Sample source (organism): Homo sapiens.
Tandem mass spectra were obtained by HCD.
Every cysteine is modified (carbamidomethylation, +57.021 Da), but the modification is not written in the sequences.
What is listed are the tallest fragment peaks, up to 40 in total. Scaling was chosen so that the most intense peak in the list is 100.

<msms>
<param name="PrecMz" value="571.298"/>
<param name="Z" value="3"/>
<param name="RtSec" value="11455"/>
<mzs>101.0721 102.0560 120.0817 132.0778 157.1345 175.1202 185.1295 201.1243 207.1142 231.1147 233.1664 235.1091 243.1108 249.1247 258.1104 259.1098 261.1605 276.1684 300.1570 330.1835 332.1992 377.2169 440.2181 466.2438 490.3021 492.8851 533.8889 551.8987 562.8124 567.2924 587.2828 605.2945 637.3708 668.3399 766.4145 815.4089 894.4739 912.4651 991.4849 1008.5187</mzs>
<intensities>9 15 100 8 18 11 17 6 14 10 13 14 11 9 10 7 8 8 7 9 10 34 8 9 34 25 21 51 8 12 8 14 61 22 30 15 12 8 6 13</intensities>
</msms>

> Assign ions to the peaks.
120.0817 = Imm-F, 637.3708 = y5, 490.3021 = y4, 377.2169 = y3, 766.4145 = y6, 157.1345 = int LA-CO, 185.1295 = int LA, 102.0560 = Imm-E, 605.2945 = b6, 207.1142 = a2, 235.1091 = b2, 233.1664 = int FL-CO, 1008.5187 = y8, 894.4739 = y7, 243.1108 = int NQ, 175.1202 = y1, 258.1104 = int QE, 330.1835 = b3-H2O, 101.0721 = Imm-Q, 276.1684 = y2, 587.2828 = b6-H2O, 261.1605 = int FL, 300.1570 = int LAD, 991.4849 = y8-NH3, 201.1243 = int SL

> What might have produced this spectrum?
{"FSLADAVNQEFLTTR": "near certain"}